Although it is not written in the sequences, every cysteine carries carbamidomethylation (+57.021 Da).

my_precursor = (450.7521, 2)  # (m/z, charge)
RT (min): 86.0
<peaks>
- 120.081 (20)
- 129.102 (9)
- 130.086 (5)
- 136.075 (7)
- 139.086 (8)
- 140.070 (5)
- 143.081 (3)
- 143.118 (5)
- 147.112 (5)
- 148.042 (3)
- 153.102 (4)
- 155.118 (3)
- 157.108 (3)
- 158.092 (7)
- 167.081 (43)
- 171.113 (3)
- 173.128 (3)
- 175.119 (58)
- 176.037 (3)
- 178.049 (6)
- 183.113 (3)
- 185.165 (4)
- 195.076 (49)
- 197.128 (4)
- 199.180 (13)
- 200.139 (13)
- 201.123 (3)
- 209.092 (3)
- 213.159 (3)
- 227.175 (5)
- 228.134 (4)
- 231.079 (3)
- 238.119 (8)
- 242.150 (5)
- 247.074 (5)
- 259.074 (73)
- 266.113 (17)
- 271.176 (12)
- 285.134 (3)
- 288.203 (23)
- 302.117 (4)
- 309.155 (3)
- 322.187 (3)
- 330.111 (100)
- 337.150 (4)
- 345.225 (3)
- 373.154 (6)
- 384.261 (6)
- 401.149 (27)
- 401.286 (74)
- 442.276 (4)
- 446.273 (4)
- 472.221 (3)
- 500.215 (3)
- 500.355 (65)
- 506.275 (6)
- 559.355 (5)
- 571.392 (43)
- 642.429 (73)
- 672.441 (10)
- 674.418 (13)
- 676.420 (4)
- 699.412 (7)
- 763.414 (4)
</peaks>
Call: (-17.03)-QM(+15.99)AAVLLR (prob. 99%)
Modified residues: cyclisation to pyroglutamate on the N-terminus and oxidation on M2
Calculated monoisotopic mass: 899.4899 Da
Precursor mass error: -0.3 ppm
Explained intensity: 75%
Source protein: Importin-5 (IPO5, O00410)
Protein positions: 60-67
Observed mass: 899.490 Da
Residues the ladder does not order: Q1-M2
What each peak is:
- b3+, 330.111
- y3+, 401.286
- y6+, 642.429
- b2+, 259.074
- y4+, 500.355
- y1+, 175.119
- b2-CH4SO+, 195.076
- y5+, 571.392
- b4+, 401.149
- y2+, 288.203
- b3-CH4SO+, 266.113
- internal LL-CO, 199.180
- y2-NH3+, 271.176
- y1-NH3+, 158.092
- y3-NH3+, 384.261
- a4+, 373.154
- internal LL, 227.175
- internal AAV, 242.150
- internal AV-CO, 143.118
- a3+, 302.117
- internal VL-CO, 185.165
- b4-CH4SO+, 337.150
- internal AV, 171.113
- internal VL, 213.159
- a2+, 231.079
- internal AA, 143.081
- a5+, 472.221
- b5+, 500.215
- y1-H2O+, 157.108

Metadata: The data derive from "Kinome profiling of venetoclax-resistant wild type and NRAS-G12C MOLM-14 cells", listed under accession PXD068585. Biological source: Homo sapiens. Conditions of this sample: strain: MOLM-14; material: cells; genotype: NRAS G12C; extract: multiplexed kinase inhibitor bead enrichment. The digesting enzyme was trypsin. Setup: Q Exactive HF, HCD.